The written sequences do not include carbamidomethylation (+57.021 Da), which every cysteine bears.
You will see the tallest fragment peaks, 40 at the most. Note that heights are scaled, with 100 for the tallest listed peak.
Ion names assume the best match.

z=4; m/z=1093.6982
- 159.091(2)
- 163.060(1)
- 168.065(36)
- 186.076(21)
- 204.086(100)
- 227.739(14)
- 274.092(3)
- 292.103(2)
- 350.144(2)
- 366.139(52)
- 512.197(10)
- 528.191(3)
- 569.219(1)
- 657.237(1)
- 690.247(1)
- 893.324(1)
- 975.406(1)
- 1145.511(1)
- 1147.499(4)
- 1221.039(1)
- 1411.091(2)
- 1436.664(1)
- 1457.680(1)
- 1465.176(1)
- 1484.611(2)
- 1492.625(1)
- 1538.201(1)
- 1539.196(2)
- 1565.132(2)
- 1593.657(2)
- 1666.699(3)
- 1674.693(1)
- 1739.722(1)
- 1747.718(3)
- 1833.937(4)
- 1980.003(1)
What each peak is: no ion series assigned
Match: no peptide assigned

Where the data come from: The proteins underwent trypsin digestion. Fragment ions were generated by HCD.